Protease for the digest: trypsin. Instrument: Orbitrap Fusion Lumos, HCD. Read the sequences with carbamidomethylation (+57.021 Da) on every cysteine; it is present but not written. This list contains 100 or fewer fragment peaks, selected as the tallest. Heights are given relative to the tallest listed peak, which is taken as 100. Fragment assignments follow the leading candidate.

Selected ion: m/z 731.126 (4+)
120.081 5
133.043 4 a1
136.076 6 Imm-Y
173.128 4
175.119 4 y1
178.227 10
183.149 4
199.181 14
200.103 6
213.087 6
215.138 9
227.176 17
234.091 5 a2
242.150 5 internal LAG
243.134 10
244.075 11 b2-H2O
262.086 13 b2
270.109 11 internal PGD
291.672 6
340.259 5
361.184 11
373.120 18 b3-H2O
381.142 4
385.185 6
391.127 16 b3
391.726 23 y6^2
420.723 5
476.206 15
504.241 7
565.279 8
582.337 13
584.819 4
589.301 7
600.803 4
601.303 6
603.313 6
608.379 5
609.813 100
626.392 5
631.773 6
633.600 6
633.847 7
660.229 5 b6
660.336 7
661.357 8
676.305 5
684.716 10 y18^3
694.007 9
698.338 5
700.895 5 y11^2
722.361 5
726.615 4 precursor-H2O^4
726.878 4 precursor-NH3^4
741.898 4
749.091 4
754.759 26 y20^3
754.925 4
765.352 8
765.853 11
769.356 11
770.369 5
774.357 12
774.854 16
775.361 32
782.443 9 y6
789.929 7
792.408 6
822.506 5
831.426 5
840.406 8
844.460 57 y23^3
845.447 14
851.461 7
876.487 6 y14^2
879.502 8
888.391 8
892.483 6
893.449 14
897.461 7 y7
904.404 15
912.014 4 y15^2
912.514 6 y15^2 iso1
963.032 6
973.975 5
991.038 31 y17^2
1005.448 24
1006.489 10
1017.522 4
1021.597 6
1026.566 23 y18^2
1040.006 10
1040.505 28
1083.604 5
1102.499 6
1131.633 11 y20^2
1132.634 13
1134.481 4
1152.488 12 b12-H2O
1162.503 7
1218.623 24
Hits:
- CTEPGDPLAGTATIHLYVKDPARPWR (very likely, 90%)
Formula: C130H201N37O38S
Bonds covered: 11 of 25
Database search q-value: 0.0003
Precursor neutral mass: 2920.475 Da
Order taken from the database: C1-T2, P4-D6, P7-L8, G10-T11, T13-H15, L16-K19, P21-W25